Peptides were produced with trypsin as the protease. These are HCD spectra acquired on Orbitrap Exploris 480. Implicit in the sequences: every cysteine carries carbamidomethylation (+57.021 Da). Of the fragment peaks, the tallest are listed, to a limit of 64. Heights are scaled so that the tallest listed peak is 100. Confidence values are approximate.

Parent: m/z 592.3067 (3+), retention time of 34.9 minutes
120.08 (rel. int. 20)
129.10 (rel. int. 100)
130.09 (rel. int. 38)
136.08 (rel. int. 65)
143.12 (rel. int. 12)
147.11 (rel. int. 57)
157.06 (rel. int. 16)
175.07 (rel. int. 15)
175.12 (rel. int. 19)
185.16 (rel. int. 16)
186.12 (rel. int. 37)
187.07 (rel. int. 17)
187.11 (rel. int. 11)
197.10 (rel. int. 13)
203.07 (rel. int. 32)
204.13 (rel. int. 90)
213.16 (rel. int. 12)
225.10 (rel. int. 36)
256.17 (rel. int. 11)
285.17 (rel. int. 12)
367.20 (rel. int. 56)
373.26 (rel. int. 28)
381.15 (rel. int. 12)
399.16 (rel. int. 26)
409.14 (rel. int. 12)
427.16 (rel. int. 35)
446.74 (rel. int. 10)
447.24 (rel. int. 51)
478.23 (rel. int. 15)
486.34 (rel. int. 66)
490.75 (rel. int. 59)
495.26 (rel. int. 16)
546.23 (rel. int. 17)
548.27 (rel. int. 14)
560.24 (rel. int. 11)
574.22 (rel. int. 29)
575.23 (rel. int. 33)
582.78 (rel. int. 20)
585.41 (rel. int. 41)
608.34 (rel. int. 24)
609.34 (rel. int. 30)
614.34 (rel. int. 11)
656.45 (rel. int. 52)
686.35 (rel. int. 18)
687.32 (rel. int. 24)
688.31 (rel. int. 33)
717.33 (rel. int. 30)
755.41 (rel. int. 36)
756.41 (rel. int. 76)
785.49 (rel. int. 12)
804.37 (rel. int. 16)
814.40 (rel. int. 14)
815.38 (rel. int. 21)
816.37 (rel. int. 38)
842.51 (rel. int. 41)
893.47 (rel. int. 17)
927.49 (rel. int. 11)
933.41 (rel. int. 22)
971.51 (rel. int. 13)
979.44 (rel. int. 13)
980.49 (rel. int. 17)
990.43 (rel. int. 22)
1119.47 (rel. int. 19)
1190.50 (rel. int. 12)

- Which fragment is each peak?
  136.08 -> Imm-Y | 175.12 -> y1+ | 285.17 -> b3+ | 373.26 -> y3+ | 486.34 -> y4+ | 560.24 -> b11++ | 585.41 -> y5+ | 656.45 -> y6+ | 717.33 -> b7+ | 785.49 -> y7+ | 804.37 -> b8+ | 842.51 -> y8+ | 933.41 -> b9+ | 990.43 -> b10+ | 1119.47 -> b11+ | 1190.50 -> b12+

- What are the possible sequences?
  AGRPGYDSEGEAVIVVR
Certainty: confident
Could also be: none in contention

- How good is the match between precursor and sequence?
  m/z (calc) = 592.3076; error = -1.5 ppm.